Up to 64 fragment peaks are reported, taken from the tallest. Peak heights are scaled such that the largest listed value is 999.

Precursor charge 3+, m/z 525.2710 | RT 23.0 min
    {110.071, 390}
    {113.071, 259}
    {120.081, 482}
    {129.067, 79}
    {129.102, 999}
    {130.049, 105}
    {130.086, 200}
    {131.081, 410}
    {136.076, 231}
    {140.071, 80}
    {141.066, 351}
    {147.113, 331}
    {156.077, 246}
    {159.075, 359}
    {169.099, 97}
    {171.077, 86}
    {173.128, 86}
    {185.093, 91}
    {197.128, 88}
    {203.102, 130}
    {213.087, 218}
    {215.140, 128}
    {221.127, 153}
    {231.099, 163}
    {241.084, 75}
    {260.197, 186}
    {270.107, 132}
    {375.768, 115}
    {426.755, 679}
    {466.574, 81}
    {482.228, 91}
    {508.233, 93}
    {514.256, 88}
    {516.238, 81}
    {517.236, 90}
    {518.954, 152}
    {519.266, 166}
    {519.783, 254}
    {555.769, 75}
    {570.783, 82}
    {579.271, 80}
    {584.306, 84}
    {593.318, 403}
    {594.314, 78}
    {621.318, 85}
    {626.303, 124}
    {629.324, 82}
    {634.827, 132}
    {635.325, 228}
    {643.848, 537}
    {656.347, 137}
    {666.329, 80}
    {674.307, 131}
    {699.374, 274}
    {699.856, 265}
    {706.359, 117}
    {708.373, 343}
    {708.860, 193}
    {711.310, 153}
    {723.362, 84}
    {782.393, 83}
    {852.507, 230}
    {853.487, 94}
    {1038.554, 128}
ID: GTETFADHREGILK
Est. probability: 0.99
Mods: none; Explained intensity: 65%; Backbone bonds with an ion: 8 of 13; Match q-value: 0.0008; From protein: Talin-1 (TLN1, Q9Y490); Protein positions: 2008-2021; Organism: Homo sapiens; Neutral mass: 1572.791 Da
Peak labels: {"y(1)": 147.113, "y(2)": 260.197, "y(7)": 852.507, "y(7)++": 426.755, "y(9)": 1038.554, "y(9)++": 519.783, "y(10)++": 593.318, "y(11)++": 643.848, "y(12)++": 708.373, "b(2)": 159.075, "b(9)++": 508.233, "y(1)-H2O": 129.102, "y(1)-NH3": 130.086, "y(10)-H2O++": 584.306, "y(11)-NH3++": 635.325, "y(12)-H2O++": 699.374, "y(12)-NH3++": 699.856, "b(2)-H2O": 141.066, "b(3)-H2O": 270.107, "a(2)": 131.081, "parent-H2O+++": 519.266, "int TE-CO": 203.102, "int TE-H2O": 213.087, "int TE": 231.099, "immonium H": 110.071, "immonium F": 120.081}

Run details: Taxonomy: Homo sapiens. Sample details: material: blood serum; clinical group: healthy; extract: endogenous peptides (below 10 kDa ultrafiltrate, C18 desalted). The spectra come from peptides that were not subjected to protease digestion. The peptides were measured on Q Exactive HF.